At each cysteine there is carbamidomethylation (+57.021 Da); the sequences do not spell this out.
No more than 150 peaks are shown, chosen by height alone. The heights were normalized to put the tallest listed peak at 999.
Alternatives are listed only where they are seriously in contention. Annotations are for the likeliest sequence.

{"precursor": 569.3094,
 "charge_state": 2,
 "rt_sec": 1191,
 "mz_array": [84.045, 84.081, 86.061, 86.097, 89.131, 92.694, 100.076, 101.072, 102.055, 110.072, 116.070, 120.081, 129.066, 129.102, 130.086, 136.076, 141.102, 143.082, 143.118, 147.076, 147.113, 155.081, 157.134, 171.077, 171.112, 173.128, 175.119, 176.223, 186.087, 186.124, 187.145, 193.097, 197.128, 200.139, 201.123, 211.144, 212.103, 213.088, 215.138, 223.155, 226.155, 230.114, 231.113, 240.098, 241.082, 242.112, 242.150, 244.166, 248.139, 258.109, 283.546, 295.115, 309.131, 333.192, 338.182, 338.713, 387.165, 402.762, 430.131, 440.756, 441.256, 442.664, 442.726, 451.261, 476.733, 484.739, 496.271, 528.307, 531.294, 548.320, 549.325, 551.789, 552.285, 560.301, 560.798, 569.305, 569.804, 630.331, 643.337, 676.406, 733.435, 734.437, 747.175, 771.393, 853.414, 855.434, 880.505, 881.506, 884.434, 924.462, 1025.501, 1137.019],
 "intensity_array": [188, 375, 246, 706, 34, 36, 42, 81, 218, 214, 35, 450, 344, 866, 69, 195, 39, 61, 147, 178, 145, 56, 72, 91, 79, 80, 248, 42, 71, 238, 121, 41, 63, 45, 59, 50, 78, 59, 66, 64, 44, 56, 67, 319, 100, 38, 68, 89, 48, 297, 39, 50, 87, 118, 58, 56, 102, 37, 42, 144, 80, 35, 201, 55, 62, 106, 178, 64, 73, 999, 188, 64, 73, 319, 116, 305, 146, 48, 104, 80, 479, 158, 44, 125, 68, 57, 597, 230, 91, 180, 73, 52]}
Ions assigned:
84.045	immonium E-H2O
84.081	immonium K-NH3
86.097	immonium L/I
101.072	immonium Q
102.055	a1
120.081	immonium F
136.076	immonium Y
175.119	y1
186.124	GK internal
211.144	PL internal
226.155	KP internal
230.114	a2
240.098	b2-H2O
241.082	b2-NH3
258.109	b2
333.192	FGK internal
338.182	y2
338.713	y5++
387.165	b3-H2O
440.756	y7++
441.256	y7++ M+1
496.271	y8-NH3++
531.294	y4-NH3
548.320	y4
549.325	y4 M+1
560.301	precursor-H2O++
560.798	precursor-H2O++ M+1
569.305	precursor++
569.804	precursor++ M+1
733.435	y6
734.437	y6 M+1
880.505	y7
881.506	y7 M+1
Best match: EQFGKPLYR, almost certain, 99%
Formula: C53H80N14O14 | Calculated mass: 1136.5978 Da | Intensity explained: 58% | Protein: Acyl-CoA dehydrogenase, C-terminal domain protein (ANACAC_03497, B0MIP2) | Location: 270-278 | Precursor neutral mass: 1136.604 Da | Stretches of unproven order: E1-Q2, P6-L7

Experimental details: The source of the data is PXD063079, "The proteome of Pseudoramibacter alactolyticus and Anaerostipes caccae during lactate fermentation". Species in the dataset: Anaerostipes caccae and Pseudoramibacter alactolyticus. Conditions of this sample: material: cells; time: mid-exponential phase. The sample was digested using trypsin. The peptide ions were fragmented by HCD; the mass spectrometer was Q Exactive.